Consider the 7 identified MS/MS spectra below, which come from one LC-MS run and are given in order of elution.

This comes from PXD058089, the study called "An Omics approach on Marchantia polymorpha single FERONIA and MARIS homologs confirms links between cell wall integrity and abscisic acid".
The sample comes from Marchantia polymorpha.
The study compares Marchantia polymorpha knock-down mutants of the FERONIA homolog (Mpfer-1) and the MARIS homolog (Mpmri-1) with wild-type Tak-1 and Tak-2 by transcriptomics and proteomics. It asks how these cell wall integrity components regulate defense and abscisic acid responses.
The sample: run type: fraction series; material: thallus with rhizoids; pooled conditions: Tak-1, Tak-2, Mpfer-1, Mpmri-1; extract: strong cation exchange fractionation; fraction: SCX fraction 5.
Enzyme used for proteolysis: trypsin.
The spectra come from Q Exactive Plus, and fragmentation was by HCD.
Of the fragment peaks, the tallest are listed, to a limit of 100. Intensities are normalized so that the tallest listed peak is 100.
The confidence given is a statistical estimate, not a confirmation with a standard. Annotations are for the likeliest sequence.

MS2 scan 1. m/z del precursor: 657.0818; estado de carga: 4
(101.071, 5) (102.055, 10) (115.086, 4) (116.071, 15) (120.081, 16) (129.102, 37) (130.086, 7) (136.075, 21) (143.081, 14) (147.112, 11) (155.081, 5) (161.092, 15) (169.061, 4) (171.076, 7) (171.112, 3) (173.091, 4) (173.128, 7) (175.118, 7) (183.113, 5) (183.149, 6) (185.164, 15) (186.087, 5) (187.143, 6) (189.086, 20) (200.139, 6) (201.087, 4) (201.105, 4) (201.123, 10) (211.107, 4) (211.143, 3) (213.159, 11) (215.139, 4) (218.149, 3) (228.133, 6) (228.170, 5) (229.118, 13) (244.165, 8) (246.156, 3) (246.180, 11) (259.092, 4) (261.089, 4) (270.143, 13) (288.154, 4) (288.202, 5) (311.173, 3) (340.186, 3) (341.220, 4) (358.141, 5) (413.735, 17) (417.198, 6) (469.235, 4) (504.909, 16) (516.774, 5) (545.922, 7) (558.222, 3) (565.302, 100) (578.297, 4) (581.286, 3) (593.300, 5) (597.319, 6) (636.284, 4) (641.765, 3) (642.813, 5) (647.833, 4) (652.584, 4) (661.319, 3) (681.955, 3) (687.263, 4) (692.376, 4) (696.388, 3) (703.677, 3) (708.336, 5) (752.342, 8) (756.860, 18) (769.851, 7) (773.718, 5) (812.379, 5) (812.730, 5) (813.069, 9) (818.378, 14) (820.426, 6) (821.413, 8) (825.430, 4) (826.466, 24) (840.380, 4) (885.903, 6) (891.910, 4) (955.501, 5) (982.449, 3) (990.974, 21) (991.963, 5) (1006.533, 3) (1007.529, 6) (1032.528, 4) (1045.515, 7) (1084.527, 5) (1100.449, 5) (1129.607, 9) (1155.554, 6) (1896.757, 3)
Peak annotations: y1 +K (147.112); y2 +V (246.180); y7 (826.466); y7++ (413.735); y8 +E (955.501); y10++ +AE (578.297); y11++ +E (642.813); y12++ +M (708.336); y13++ +P (756.860); y13+++ (504.909); y15++ +EE (885.903); y17++ +PI (990.974); y18+++ +K (703.677); y21+++ +VEV (812.730); b2 +ST (189.086); b3 +V (288.154); b4 +E (417.198); y1-H2O (129.102); y1-NH3 (130.086); y2-H2O (228.170); y14-H2O++ (812.379); y17-NH3++ (982.449); b2-H2O (171.076); b3-H2O (270.143); a2 (161.092); int PIE (340.186); int EPM (358.141); int PMEAE (558.222); int PPKEE (581.286); int PMEAEE (687.263); Imm-E (102.055); y21+++ isotope (813.069)
Matches:
  STVEVKPIEEPMEAEEPPKEEVK selected as M+1 - very strong, 99%
Observed mass: 2624.298 Da (M+1 peak)

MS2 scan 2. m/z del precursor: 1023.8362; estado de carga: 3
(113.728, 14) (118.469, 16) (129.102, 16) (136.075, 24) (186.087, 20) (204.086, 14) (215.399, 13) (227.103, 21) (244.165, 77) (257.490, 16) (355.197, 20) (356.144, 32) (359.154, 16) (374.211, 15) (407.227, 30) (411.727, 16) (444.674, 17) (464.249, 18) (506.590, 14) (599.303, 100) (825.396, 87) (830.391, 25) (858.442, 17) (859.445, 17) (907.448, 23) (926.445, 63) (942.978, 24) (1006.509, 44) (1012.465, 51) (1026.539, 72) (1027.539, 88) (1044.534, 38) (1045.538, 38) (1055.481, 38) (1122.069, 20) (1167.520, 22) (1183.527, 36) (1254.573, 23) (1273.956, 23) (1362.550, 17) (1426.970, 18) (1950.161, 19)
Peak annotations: y2 +PK (244.165); y5 +PEE (599.303); y7 +PE (825.396); y8 +T (926.445); y9 +E (1055.481); y10 +Q (1183.527); y11 +A (1254.573); b2 +EP (227.103); b3 +E (356.144); b10 (1044.534); b20++ (1006.509); y1-H2O (129.102); y3-H2O (355.197); b8-H2O (858.442); b8-NH3 (859.445); b10-H2O (1026.539); b10-NH3 (1027.539); int QET (359.154); b10 isotope (1045.538)
Matches:
  EPEPVRPAPAPPVSTSEAAQETPEPEEPK selected as M+3 - strong, 90%
Observed mass: 3068.487 Da (M+3 peak)

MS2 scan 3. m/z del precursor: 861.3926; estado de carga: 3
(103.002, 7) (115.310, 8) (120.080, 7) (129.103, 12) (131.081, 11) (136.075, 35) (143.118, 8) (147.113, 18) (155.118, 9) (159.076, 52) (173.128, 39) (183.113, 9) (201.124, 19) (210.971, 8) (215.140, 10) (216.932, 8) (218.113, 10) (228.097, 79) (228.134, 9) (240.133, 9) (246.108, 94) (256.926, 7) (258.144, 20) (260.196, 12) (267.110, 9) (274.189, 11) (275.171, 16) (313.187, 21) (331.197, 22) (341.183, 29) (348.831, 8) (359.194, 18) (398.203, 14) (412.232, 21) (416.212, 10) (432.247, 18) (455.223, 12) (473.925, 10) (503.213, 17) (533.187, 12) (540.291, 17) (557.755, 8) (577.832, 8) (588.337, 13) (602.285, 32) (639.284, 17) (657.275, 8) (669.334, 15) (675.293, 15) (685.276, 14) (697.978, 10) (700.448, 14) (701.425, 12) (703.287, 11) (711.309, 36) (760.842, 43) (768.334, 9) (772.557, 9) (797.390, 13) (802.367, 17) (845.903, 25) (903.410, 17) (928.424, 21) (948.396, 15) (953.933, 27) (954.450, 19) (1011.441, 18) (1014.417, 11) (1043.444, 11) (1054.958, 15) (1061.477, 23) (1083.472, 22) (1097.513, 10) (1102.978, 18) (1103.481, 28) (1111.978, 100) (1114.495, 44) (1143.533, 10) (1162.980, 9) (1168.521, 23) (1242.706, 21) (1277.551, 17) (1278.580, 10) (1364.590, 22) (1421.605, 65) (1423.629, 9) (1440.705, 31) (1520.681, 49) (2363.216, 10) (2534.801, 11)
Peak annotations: y1 +K (147.113); y2 +Q (275.171); y3 +H (412.232); y4 +Q (540.291); y5 +E (669.334); y6 +Q (797.390); y7 +M (928.424); y9 +GE (1114.495); y9++ (557.755); y10 +Y (1277.551); y10++ (639.284); y11 +S (1364.590); y12 +G (1421.605); y12++ (711.309); y13 +V (1520.681); y13++ (760.842); y15++ +GI (845.903); y16++ +D (903.410); y17++ +T (953.933); y18++ +D (1011.441); y19++ +S (1054.958); y20++ +G (1083.472); y21++ +G (1111.978); y22++ +L (1168.521); b2 +TG (159.076); b3 +S (246.108); b4 +L (359.194); b5 +G (416.212); b8 +GSD (675.293); b11 +TDG (948.396); b12 +I (1061.477); y1-H2O (129.103); y2-NH3 (258.144); y21-H2O++ (1102.978); y21-NH3++ (1103.481); b3-H2O (228.097); b4-H2O (341.183); b5-H2O (398.203); b6-H2O (455.223); b8-H2O (657.275); b12-H2O (1043.444); a2 (131.081); a3 (218.113); a4 (331.197); int SL-CO (173.128); int SL-H2O (183.113); int SL (201.124); int LGG (228.134); Imm-Y (136.075)
Matches:
  TGSLGGSDTDGIVGSYGEMQEQHQK selected as M+1 - very strong, 99%
Observed mass: 2581.156 Da (M+1 peak)

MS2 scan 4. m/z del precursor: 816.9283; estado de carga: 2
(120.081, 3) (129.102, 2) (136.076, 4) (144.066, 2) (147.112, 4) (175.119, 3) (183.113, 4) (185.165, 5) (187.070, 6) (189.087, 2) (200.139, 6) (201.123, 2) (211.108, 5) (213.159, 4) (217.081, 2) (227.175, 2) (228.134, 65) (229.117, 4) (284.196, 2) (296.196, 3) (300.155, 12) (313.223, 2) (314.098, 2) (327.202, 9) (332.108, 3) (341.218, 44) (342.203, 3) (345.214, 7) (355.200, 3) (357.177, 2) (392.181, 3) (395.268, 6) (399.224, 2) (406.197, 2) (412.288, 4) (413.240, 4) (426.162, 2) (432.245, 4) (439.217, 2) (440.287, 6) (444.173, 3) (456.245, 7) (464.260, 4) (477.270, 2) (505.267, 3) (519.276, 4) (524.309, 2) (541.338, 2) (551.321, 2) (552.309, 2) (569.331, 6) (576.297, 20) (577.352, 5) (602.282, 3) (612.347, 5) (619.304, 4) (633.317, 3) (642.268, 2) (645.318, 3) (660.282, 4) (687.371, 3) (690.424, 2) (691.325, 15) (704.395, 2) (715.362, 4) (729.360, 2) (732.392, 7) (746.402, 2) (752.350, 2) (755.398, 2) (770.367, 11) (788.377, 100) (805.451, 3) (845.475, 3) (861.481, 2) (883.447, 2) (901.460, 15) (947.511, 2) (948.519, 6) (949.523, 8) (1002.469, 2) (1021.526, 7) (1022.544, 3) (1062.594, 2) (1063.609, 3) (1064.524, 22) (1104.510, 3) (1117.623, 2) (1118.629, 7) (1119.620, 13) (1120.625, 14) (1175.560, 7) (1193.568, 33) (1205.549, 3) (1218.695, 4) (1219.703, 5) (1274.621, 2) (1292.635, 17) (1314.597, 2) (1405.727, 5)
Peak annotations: y1 +K (147.112); y3 +PT (345.214); y4 +S (432.245); y5 +S (519.276); y6 +G (576.297); y7 +N[+0.9840] (691.325); y8 +P (788.377); y9 +L (901.460); y10 +Y (1064.524); y11 +E (1193.568); y12 +V (1292.635); y13 +L (1405.727); b2 +IN (228.134); b3 +L (341.218); b4 +V (440.287); b5 +E (569.331); b6 +Y (732.392); b7 +L (845.475); y1-H2O (129.102); y3-H2O (327.202); y8-H2O (770.367); y9-H2O (883.447); y11-H2O (1175.560); y12-H2O (1274.621); b2-NH3 (211.108); b5-H2O (551.321); b6-NH3 (715.362); a2 (200.139); a3 (313.223); a4 (412.288); a6 (704.395); int LV-CO (185.165); int VE-CO (201.123); int LV (213.159); int VE (229.117); int LVE (342.203); int VEY (392.181); int EYL (406.197); int PN[+0.9840]GSS (444.173); int NLVE (456.245); int LVEY (505.267); Imm-Y (136.076)
Matches:
  INLVEYLPN[+0.9840]GSSPTK - very strong, 99%
Observed mass: 1631.842 Da

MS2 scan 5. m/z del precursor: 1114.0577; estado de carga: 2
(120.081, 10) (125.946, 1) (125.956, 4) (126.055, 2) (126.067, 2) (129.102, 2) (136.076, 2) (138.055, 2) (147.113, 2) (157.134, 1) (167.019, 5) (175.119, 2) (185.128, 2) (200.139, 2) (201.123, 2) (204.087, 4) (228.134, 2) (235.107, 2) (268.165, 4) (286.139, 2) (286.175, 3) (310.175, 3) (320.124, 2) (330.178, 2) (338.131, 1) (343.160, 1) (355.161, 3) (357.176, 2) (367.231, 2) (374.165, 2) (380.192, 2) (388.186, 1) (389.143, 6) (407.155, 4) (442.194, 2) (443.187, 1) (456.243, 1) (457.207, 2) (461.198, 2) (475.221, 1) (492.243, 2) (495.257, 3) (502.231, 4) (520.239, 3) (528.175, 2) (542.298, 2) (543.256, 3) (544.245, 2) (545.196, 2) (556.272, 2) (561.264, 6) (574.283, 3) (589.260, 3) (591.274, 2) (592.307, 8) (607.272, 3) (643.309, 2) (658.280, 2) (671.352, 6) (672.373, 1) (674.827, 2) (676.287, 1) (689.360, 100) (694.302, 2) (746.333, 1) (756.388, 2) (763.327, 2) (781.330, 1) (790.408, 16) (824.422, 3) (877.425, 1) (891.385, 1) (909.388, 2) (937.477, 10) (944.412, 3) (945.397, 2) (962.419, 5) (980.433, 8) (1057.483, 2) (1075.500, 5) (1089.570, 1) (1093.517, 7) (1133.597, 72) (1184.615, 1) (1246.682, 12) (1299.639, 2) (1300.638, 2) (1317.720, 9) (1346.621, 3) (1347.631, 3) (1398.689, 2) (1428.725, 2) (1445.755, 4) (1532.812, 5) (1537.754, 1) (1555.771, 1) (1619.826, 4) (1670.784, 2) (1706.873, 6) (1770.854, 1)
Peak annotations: y1 +K (147.113); y2 +Y (310.175); y4 +GQ (495.257); y5 +P (592.307); y6 +P (689.360); y7 +T (790.408); y8 +F (937.477); y10 +PV (1133.597); y11 +L (1246.682); y12 +A (1317.720); y14 +SQ (1532.812); y15 +S (1619.826); y16 +S (1706.873); b3 +GDF (320.124); b4 +S (407.155); b5 +L (520.239); b6 +S (607.272); b7 +S (694.302); b8 +S (781.330); b9 +Q (909.388); b10 +A (980.433); b11 +L (1093.517); b15 (1537.754); y1-H2O (129.102); b4-H2O (389.143); b5-H2O (502.231); b6-H2O (589.260); b7-H2O (676.287); b8-H2O (763.327); b9-H2O (891.385); b10-H2O (962.419); b11-H2O (1075.500); b18-H2O (1770.854); a5 (492.243); int AL-CO (157.134); int AL (185.128); int SL (201.123); int FS (235.107); int SSQA (374.165); int PPGQ (380.192); int PVFTP (542.298); int PPGQY (543.256); Imm-F (120.081); Imm-Y (136.076)
Matches:
  GDFSLSSSQALPVFTPPGQYK selected as M+1 - very strong, 99%
Observed mass: 2226.101 Da (M+1 peak)

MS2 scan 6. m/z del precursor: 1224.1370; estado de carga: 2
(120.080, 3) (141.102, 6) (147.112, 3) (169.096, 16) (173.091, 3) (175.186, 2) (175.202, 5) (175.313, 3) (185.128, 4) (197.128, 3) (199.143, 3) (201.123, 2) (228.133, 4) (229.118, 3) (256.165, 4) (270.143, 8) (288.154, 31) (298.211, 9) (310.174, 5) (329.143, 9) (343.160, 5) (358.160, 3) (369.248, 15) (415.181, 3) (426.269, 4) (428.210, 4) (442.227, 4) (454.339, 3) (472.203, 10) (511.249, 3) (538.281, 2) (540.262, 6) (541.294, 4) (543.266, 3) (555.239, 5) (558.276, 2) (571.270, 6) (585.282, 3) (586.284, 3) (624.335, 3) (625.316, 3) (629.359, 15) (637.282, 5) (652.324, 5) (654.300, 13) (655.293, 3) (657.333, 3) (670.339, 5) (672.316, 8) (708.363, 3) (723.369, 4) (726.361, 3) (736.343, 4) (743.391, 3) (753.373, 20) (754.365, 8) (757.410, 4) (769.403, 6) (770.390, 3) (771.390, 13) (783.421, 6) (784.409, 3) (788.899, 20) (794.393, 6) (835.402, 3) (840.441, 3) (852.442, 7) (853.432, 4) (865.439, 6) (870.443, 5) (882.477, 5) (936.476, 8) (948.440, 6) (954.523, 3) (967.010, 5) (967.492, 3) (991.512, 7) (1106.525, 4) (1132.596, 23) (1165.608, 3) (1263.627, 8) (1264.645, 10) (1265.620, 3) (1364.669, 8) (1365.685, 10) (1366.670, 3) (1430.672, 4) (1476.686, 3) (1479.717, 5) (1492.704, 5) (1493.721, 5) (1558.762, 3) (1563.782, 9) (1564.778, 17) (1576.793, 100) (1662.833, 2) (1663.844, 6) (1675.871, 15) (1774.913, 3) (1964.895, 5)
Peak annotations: y1 +K (147.112); y2 +Y (310.174); y4 +EV (538.281); y5 +N (652.324); y6 +A (723.369); y7 +A (794.393); y8 +A (865.439); y9 +A (936.476); y11 +PV (1132.596); y12 +M (1263.627); y13 +T (1364.669); y14 +Q[+0.9840] (1493.721); y15 +A (1564.778); y16 +V (1663.844); y19 +GDE (1964.895); b2 +LA (185.128); b3 +L (298.211); b4 +A (369.248); b8 (783.421); b9 +V (882.477); y14-NH3 (1476.686); b12-H2O (1165.608); b16-H2O (1563.782); int ALA (256.165); int NEV (343.160); int LGDE (415.181)
Matches:
  LALALGDEVAQ[+0.9840]TMPVAAAANEVYK selected as M+1 - strong, 90%
Observed mass: 2446.259 Da (M+1 peak)
Probable co-eluting peptide: VNDLETVVPPYLDSFGAPSAQVK, charge 2, m/z 1223.63; its peaks: b3 (329.143); b4 (442.227); b5 (571.270); y6 (629.359); b6 (672.316); b7 (771.390); y10 (991.512); y15 (1576.793); y16 (1675.871)

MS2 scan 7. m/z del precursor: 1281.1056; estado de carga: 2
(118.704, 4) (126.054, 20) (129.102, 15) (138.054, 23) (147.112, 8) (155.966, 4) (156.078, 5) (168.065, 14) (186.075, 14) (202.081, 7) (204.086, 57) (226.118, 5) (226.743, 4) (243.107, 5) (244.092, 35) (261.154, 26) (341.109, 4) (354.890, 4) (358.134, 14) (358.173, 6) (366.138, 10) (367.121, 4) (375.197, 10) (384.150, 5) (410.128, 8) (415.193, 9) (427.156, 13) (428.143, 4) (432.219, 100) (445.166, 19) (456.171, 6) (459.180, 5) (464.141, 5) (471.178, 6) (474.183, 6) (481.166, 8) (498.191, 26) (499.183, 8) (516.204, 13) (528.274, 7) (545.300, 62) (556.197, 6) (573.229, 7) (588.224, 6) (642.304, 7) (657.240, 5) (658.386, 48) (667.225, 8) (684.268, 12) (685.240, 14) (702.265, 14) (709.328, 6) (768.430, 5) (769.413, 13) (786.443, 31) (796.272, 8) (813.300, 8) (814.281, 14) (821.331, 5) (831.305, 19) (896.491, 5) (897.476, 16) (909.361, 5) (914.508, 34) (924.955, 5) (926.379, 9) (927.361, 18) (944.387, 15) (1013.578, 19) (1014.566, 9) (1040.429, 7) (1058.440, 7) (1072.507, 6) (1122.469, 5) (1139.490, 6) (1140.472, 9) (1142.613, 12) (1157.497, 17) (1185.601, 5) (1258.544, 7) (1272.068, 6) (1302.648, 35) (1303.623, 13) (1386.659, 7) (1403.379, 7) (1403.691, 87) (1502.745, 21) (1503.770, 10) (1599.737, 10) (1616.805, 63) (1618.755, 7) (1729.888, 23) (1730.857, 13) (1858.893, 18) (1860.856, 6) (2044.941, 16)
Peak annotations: y1 +K (147.112); y2 +N (261.154); y3 +N (375.197); y4 +G (432.219); y5 +L (545.300); y6 +L (658.386); y7 +Q (786.443); y8 +Q (914.508); y9 +V (1013.578); y10 +E (1142.613); y11 +C[+57.0215] (1302.648); y12 +T (1403.691); y13 +V (1502.745); y14 +N (1616.805); y15 +I (1729.888); b2 +DQ (244.092); b3 +N (358.134); b4 +S (445.166); b5 +A (516.204); b6 +G (573.229); b7 +E (702.265); b8 +E (831.305); b9 +I (944.387); b10 +N (1058.440); b11 +V (1157.497); b12 +T (1258.544); y1-H2O (129.102); y3-NH3 (358.173); y4-NH3 (415.193); y5-NH3 (528.274); y7-NH3 (769.413); y8-NH3 (897.476); y12-NH3 (1386.659); b3-NH3 (341.109); b4-H2O (427.156); b4-NH3 (428.143); b5-H2O (498.191); b5-NH3 (499.183); b6-NH3 (556.197); b7-H2O (684.268); b7-NH3 (685.240); b8-H2O (813.300); b8-NH3 (814.281); b9-H2O (926.379); b9-NH3 (927.361); b10-H2O (1040.429); b11-H2O (1139.490); b11-NH3 (1140.472); p-NH3++ (1272.068); int NS (202.081); int QN (243.107)
Matches:
  DQNSAGEEINVTC[+57.0215]EVQQLLGNNK selected as M+1 - very strong, 99%
Observed mass: 2560.197 Da (M+1 peak)